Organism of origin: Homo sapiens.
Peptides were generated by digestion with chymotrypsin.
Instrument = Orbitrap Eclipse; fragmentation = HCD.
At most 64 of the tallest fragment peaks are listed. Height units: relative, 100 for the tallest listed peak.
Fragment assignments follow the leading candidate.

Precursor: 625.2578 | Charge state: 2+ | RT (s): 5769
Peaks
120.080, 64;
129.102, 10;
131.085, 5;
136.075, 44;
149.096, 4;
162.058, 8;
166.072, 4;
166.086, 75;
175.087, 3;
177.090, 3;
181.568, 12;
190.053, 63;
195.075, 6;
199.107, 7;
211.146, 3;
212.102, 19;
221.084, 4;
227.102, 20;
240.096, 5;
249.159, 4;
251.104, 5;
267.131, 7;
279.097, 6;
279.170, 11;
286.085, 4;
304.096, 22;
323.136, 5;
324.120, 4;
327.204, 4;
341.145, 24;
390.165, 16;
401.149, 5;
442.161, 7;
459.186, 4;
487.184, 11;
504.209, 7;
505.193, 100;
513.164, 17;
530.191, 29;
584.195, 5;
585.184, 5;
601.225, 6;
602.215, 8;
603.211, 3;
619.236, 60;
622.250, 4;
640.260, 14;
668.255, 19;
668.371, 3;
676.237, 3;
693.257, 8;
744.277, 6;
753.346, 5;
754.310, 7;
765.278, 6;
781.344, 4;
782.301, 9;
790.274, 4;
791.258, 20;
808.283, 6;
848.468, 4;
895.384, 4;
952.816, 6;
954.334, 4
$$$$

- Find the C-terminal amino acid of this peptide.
  Phenylalanine (F)

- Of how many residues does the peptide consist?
  It has 9 residues.

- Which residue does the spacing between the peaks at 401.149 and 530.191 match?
  The step is 129.042; glutamate (E) has residue mass 129.043 and matches it.

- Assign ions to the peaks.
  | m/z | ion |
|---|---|
| 166.086 | y1 +F |
| 279.170 | y2 +L |
| 190.053 | b1 +(ac)-M(ox) |
| 304.096 | b2 +N |
| 401.149 | b3 +P |
| 530.191 | b4 +E |
| 693.257 | b5 +Y |
| 808.283 | b6 +D |
| 240.096 | b2-CH4SO |
| 286.085 | b2-H2O |
| 513.164 | b4-NH3 |
| 676.237 | b5-NH3 |
| 790.274 | b6-H2O |
| 791.258 | b6-NH3 |
| 162.058 | a1 |
| 199.107 | internal-PE-CO |
| 212.102 | internal-NP |
| 227.102 | internal-PE |
| 251.104 | internal-YD-CO |
| 279.097 | internal-YD |
| 323.136 | internal-NPE-H2O |
| 341.145 | internal-NPE |
| 390.165 | internal-PEY |
| 442.161 | internal-YDY |
| 504.209 | internal-NPEY |
| 505.193 | internal-PEYD |
| 668.255 | internal-PEYDY |
| 781.344 | internal-PEYDYL |
| 120.080 | Imm-F |
| 136.075 | Imm-Y |

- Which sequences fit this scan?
  (ac)-M(ox)NPEYDYLF
Reliability: 99%

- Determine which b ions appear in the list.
  b1, b2, b3, b4, b5 and b6.

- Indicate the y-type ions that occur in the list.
  y1 and y2.